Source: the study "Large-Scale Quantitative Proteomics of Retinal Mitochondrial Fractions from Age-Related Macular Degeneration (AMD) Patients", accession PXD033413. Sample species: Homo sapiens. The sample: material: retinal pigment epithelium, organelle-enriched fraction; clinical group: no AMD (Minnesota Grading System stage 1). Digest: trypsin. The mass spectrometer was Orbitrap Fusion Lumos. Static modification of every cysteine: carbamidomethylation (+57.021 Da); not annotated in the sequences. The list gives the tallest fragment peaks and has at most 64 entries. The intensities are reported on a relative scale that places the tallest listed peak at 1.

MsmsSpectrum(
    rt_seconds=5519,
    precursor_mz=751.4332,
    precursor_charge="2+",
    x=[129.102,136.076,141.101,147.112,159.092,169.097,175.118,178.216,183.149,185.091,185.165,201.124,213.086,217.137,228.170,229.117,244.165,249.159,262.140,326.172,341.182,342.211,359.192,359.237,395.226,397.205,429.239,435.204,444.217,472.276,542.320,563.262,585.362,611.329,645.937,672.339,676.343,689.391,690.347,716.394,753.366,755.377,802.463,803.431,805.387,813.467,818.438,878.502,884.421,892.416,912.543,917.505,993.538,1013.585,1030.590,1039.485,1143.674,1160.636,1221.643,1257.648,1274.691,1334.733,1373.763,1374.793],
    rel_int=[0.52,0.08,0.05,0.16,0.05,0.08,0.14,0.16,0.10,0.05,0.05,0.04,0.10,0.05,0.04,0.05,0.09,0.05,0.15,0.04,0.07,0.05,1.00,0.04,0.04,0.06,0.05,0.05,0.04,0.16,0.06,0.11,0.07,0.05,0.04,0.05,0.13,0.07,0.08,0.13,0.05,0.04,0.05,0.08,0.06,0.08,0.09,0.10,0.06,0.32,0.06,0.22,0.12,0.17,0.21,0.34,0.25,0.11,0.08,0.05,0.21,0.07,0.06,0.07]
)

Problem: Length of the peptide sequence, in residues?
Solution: The peptide is 13 residues long.

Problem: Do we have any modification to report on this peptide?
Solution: No modifications to list.

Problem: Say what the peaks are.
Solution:
147.112	y1
262.140	y2
359.192	y3
472.276	y4
585.362	y5
813.467	y7
912.543	y8
1013.585	y9
1274.691	y11
1373.763	y12
228.170	b2
342.211	b3
689.391	b6
818.438	b7
917.505	b8
1030.590	b9
1143.674	b10
129.102	y1-H2O
341.182	y3-H2O
185.091	int. PD-CO
201.124	int. TV
213.086	int. PD
229.117	int. VE
326.172	int. LPD

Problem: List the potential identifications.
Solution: KVNFTVEVLLPDK
Confidence: 99%
Further peaks fit a co-eluting peptide: ETWKDLENAQFSEIQMER (3+, m/z 752.02): y1 175.118, y3 435.204, y4 563.262, y5 676.343, y6 805.387, y7 892.416, y8 1039.485